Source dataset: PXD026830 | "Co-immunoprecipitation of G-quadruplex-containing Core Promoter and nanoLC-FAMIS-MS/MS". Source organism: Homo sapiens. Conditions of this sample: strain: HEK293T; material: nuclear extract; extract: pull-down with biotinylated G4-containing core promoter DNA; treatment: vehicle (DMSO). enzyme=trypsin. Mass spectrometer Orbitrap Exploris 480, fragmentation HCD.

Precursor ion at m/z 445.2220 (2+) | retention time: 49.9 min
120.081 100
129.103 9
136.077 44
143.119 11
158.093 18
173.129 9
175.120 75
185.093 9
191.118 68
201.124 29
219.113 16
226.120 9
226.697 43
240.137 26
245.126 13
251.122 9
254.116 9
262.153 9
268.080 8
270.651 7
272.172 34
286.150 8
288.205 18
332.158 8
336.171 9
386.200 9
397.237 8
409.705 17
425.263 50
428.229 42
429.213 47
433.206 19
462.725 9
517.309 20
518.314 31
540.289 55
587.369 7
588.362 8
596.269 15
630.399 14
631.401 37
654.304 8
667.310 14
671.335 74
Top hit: AFMDHIR
How sure: 99%
Chemical formula: C39H60N12O10S
Intensity explained: 48%
Bonds covered: 6 of 6
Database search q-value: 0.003
Residues whose order the peaks leave open: none
Labelled peaks:
120.081 100 imm(F)
129.103 9 n/a
136.077 44 n/a
143.119 11 n/a
158.093 18 y(1)-NH3
173.129 9 n/a
175.120 75 y(1)
185.093 9 n/a
191.118 68 a(2)
201.124 29 n/a
219.113 16 b(2)
226.120 9 n/a
226.697 43 n/a
240.137 26 n/a
245.126 13 n/a
251.122 9 n/a
254.116 9 n/a
262.153 9 n/a
268.080 8 n/a
270.651 7 y(4) 2+
272.172 34 n/a
286.150 8 n/a
288.205 18 y(2)
332.158 8 n/a
336.171 9 y(5) 2+
386.200 9 n/a
397.237 8 n/a
409.705 17 y(6) 2+
425.263 50 y(3)
428.229 42 n/a
429.213 47 n/a
433.206 19 n/a
462.725 9 n/a
517.309 20 n/a
518.314 31 n/a
540.289 55 y(4)
587.369 7 n/a
588.362 8 n/a
596.269 15 n/a
630.399 14 n/a
631.401 37 n/a
654.304 8 y(5)-NH3
667.310 14 n/a
671.335 74 y(5)